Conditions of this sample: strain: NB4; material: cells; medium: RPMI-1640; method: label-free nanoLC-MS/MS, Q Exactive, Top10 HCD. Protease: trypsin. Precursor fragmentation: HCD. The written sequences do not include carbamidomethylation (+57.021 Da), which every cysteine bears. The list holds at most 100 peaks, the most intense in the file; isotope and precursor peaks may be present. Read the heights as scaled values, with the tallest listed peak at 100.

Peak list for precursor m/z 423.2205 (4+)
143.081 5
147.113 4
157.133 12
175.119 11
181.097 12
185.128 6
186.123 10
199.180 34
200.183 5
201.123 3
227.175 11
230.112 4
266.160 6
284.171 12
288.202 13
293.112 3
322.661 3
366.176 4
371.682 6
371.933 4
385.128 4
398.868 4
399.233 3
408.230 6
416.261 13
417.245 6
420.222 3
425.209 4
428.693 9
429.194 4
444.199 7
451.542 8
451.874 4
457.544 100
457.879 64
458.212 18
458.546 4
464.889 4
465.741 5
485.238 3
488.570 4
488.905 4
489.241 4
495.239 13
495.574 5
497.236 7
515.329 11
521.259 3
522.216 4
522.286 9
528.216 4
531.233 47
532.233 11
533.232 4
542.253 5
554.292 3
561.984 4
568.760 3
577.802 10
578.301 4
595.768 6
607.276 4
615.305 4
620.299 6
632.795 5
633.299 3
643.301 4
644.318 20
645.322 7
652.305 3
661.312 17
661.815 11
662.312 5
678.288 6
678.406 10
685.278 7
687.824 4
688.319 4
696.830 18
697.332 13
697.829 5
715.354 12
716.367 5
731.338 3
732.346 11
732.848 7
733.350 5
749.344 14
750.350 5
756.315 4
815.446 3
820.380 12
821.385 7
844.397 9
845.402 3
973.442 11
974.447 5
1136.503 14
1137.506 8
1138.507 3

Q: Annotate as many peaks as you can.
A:
* 147.11 = y1 +K
* 284.17 = y2 +H
* 444.20 = y3 +C
* 531.23 = y4 +S
* 644.32 = y5 +I
* 322.66 = y5++
* 715.35 = y6 +A
* 844.40 = y7 +E
* 973.44 = y8 +E
* 1136.50 = y9 +Y
* 568.76 = y9++
* 632.80 = y10++ +K
* 661.31 = y11++ +G
* 696.83 = y12++ +A
* 464.89 = y12+++
* 732.35 = y13++ +A
* 488.57 = y13+++
* 227.18 = b2 +LL
* 266.16 = y2-H2O
* 652.31 = y11-H2O++
* 687.82 = y12-H2O++
* 688.32 = y12-NH3++
* 199.18 = a2
* 385.13 = int. SCH
* 420.22 = int. AGKY
* 200.18 = a2 M+1
* 488.91 = y13+++ M+1
* 489.24 = y13+++ M+2
* 532.23 = y4 M+1
* 533.23 = y4 M+2
* 633.30 = y10++ M+1
* 645.32 = y5 M+1
* 661.82 = y11++ M+1
* 662.31 = y11++ M+2
* 697.33 = y12++ M+1
* 697.83 = y12++ M+2
* 732.85 = y13++ M+1
* 733.35 = y13++ M+2
* 845.40 = y7 M+1
* 974.45 = y8 M+1
* 1137.51 = y9 M+1
* 1138.51 = y9 M+2

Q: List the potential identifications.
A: LLAAGKYEEAISCHK (confident)